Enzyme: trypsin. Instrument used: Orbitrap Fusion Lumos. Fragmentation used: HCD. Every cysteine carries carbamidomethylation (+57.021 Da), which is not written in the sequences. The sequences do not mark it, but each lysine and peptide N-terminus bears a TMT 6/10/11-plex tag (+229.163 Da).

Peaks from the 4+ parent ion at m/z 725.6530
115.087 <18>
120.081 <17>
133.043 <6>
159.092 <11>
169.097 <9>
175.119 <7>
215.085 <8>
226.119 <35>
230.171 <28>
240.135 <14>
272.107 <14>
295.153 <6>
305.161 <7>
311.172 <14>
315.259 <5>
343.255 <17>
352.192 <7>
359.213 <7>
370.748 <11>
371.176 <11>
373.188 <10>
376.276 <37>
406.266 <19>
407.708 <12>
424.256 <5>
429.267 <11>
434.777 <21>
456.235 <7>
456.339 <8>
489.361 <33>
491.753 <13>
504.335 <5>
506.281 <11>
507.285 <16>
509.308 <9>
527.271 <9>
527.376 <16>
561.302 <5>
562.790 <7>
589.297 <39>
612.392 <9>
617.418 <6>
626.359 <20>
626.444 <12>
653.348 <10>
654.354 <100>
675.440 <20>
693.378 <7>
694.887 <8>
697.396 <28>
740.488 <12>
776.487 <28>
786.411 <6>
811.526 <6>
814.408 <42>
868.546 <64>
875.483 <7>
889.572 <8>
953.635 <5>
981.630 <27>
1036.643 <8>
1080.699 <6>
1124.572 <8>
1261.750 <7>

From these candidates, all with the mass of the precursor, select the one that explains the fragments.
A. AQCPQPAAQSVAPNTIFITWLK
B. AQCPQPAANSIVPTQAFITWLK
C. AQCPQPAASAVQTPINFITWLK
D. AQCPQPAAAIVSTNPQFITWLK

Selected: D, AQCPQPAAAIVSTNPQFITWLK. The b and y ions that match come to 9 for A, 9 for B, 9 for C and 11 for D.

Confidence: 0.99
Peak identities: 376.276 (y1), 489.361 (y2), 675.440 (y3), 776.487 (y4), 889.572 (y5), 1036.643 (y6), 1261.750 (y8), 429.267 (b2), 589.297 (b3), 814.408 (b5), 1124.572 (b9), 561.302 (a3), 786.411 (a5), 240.135 (int PAA), 311.172 (int PAAA), 373.188 (int PQF), 424.256 (int PAAAI), 120.081 (Imm-F), 133.043 (Imm-C(cam)), 159.092 (Imm-W), 230.171 (tag ion)